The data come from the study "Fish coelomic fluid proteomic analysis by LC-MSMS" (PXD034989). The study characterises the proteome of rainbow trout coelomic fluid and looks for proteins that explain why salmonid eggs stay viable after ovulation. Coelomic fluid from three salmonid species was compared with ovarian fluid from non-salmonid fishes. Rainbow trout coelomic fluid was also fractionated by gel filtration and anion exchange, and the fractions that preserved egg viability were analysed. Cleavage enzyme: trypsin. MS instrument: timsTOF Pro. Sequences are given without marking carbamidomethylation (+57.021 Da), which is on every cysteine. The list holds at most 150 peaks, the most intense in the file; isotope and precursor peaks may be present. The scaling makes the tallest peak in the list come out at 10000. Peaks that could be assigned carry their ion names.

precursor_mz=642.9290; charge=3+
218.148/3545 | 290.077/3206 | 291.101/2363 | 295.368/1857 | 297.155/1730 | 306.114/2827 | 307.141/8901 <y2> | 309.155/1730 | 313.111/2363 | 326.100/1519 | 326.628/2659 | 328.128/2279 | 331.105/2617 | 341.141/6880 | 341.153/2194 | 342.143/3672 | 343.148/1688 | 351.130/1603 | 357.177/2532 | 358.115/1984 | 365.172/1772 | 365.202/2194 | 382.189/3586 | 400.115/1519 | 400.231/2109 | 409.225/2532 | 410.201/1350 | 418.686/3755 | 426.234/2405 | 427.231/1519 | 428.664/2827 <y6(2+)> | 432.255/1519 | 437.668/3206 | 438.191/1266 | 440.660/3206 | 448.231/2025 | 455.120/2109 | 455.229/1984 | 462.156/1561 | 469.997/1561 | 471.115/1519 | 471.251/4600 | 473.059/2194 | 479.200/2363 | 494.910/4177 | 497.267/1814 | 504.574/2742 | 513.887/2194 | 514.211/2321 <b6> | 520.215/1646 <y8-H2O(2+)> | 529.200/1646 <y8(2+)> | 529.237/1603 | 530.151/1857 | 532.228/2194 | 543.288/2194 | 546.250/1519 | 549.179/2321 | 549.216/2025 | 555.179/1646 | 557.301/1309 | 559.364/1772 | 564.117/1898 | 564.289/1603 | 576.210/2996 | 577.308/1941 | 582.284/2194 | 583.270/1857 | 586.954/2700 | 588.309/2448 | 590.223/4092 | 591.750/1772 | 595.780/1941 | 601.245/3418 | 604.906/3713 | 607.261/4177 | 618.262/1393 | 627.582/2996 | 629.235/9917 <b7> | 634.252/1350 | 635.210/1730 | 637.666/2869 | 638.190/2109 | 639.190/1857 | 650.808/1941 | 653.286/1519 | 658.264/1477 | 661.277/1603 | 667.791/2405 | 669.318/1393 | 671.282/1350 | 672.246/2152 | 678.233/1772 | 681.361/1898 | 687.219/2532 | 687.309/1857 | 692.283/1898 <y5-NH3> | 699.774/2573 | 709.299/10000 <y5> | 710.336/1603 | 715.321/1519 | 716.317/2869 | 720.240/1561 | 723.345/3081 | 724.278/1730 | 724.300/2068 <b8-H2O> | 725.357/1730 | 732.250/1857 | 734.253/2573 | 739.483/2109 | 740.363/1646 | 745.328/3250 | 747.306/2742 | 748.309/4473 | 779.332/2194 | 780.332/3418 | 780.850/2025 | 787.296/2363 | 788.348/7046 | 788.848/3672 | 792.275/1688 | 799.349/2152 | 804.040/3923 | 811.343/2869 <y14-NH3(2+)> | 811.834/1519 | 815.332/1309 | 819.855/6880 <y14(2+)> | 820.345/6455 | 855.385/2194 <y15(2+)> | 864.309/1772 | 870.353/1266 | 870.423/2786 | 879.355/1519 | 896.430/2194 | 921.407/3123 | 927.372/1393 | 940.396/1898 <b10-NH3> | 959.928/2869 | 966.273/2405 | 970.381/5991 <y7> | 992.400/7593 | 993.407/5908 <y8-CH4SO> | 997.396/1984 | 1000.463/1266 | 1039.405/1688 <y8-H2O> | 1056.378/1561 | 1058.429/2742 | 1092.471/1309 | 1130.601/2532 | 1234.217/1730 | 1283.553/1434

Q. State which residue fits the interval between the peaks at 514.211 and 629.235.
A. A gap of 115.024 fits aspartate (D), residue mass 115.027.

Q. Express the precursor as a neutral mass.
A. The expression (m/z − 1.00728) × 3 evaluates to 1925.765 Da.

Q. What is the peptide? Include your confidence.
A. GCAPGADLQSNM(ox)CELCK
How sure: 99%

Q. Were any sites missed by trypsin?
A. No site was missed.

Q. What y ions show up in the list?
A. y2, y5, y6, y7, y8, y14 and y15.

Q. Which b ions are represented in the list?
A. b6 and b7.

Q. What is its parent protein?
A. Serotransferrin (tfa, A0A6P6R1R1, Carassius auratus), residues 475 to 491; the same sequence is also encoded elsewhere (other genes: 3).